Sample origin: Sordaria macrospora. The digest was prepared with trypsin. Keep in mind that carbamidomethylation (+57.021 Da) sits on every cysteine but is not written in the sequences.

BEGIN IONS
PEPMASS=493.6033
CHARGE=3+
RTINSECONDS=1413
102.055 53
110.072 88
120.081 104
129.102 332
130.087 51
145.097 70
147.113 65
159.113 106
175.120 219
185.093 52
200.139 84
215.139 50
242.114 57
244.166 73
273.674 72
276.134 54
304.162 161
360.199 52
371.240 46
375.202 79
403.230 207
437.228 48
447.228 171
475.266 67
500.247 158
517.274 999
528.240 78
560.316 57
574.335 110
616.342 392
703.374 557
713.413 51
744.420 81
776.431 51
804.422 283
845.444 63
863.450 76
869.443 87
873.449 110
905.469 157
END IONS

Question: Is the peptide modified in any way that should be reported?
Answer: None.

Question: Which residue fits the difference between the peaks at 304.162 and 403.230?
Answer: Taking the difference yields 99.068, in agreement with valine (V), residue mass 99.068.

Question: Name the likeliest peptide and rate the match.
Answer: AKQFVTTSVNVER, probability 0.98

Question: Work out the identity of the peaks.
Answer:
175.120 → y1 +R
304.162 → y2 +E
403.230 → y3 +V
517.274 → y4 +N
616.342 → y5 +V
703.374 → y6 +S
804.422 → y7 +T
905.469 → y8 +T
200.139 → b2 +AK
475.266 → b4 +QF
574.335 → b5 +V
776.431 → b7 +TT
500.247 → y4-NH3
845.444 → b8-H2O
276.134 → internal QF
375.202 → internal QFV
102.055 → imm E
120.081 → imm F

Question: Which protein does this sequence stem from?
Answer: Dihydroneopterin aldolase/epimerase domain-containing protein (SMACR_04808, A0A8S8ZRG6), residues 207 to 219.

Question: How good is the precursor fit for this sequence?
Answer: The m/z should be 493.6036 in theory, so the error is -0.6 ppm.

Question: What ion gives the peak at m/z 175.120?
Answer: The peak at m/z 175.120 belongs to y1, i.e. the last residue (R), charge 1+.